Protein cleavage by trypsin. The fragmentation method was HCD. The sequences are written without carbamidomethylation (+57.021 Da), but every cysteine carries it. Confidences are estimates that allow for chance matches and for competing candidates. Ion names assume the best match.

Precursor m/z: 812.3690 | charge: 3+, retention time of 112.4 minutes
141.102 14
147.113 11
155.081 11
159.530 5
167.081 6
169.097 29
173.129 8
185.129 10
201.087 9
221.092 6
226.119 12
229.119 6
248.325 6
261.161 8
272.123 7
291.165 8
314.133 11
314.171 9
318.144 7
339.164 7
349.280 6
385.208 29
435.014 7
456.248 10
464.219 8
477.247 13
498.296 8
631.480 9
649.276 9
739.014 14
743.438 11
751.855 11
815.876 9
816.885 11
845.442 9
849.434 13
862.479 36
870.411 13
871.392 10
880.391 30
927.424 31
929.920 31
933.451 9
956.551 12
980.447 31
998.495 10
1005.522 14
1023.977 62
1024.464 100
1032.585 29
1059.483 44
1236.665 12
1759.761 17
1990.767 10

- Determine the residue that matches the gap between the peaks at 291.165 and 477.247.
  A gap of 186.082 fits tryptophan (W), residue mass 186.079.

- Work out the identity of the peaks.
  m/z 147.113: y(1)
m/z 291.165: y(3)
m/z 477.247: y(4)
m/z 849.434: y(7)
m/z 1005.522: y(8)
m/z 815.876: y(13)(2+)
m/z 1759.761: y(14)
m/z 880.391: y(14)(2+)
m/z 929.920: y(15)(2+)
m/z 980.447: y(16)(2+)
m/z 1023.977: y(17)(2+)
m/z 1059.483: y(18)(2+)
m/z 221.092: b(2)
m/z 318.144: b(3)
m/z 871.392: y(14)-H2O(2+)
m/z 226.119: int(GPA)
m/z 456.248: int(PASTV)

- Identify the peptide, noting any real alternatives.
  YGPASTVEESMYDRPFQWGSK (0.99)

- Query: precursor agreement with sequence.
  The calculated m/z comes out at 812.3706, for an error of -2.0 ppm.

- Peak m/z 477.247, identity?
  The signal at m/z 477.247 corresponds to y(4), namely the last 4 residues (WGSK), charge 1+.

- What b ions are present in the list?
  b2 and b3.